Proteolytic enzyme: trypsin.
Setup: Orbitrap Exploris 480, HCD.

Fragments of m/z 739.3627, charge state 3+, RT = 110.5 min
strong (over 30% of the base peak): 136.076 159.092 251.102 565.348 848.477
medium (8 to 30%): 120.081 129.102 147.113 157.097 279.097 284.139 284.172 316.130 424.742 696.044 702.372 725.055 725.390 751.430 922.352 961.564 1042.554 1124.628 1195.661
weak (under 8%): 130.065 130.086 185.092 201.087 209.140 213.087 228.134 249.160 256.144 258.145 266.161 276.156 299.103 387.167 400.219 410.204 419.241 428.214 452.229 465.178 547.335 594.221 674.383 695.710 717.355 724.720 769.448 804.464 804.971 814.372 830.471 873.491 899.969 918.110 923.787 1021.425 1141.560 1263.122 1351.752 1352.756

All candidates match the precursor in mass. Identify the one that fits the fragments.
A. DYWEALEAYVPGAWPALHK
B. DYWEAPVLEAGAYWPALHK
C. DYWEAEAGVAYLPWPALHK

Best fit: C
Tally of matched b and y ions: 7 for A, 8 for B and 15 for C.

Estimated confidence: almost certain, 99%
Peak identities: 159.092 = Imm-W, 848.477 = y7, 136.076 = Imm-Y, 251.102 = a2, 565.348 = y5, 129.102 = y1-H2O, 1195.661 = y10, 961.564 = y8, 1124.628 = y9, 284.172 = y2, 147.113 = y1, 157.097 = int GV, 284.139 = int PW, 316.130 = int WE, 702.372 = int PWPALH, 279.097 = b2, 424.742 = y7++, 751.430 = y6, 922.352 = b8, 130.086 = y1-NH3, 256.144 = int PW-CO, 594.221 = b4, 1352.756 = y12 13C, 201.087 = int EA, 465.178 = b3, 387.167 = int WEA, 228.134 = int AGV, 266.161 = y2-H2O, 1351.752 = y12, 419.241 = int PALH, 1021.425 = b9, 452.229 = int PWPA